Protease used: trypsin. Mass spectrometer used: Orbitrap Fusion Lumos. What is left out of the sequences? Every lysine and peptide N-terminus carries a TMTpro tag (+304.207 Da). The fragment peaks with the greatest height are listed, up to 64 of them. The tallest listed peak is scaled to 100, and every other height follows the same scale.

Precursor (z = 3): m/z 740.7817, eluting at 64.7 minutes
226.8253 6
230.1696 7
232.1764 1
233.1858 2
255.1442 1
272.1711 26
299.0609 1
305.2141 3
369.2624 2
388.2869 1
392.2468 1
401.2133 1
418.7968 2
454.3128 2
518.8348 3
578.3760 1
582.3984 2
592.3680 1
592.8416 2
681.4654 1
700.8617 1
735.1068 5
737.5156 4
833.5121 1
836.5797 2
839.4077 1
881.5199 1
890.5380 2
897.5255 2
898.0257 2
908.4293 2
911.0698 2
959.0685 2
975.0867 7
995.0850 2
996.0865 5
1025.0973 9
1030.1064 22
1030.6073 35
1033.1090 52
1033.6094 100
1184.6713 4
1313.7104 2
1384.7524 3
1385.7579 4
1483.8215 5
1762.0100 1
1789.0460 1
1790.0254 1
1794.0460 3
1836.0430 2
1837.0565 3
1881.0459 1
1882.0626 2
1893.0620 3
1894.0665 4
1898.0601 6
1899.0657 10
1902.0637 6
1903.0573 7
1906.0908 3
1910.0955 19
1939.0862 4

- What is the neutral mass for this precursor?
  Neutral mass = 3 × (m/z − 1.00728) = 2219.323 Da.

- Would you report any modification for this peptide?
  No modification to report.

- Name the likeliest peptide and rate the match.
  KVAEFFGKEPR - confident

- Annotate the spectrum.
  272.1711 y2, 975.0867 b9²⁺, 735.1068 prec-NH3³⁺, 1483.8215 y10, 1184.6713 y7, 737.5156 b1, 1385.7579 y9 13C, 1384.7524 y9, 518.8348 b4²⁺, 305.2141 tag ion, 890.5380 y5, 592.8416 y7²⁺, 1313.7104 y8, 369.2624 b1²⁺, 836.5797 b2, 418.7968 b2²⁺, 454.3128 b3²⁺, 833.5121 y4, 592.3680 b5²⁺, 401.2133 y3, 255.1442 y2-NH3

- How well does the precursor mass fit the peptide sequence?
  A theoretical m/z of 740.7822 puts the error at -0.7 ppm.

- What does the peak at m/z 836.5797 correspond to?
  That's b2 at m/z 836.5797, in other words the first 2 residues (KV), charge 1+.

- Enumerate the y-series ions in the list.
  y2, y3, y4, y5, y7, y8, y9 and y10.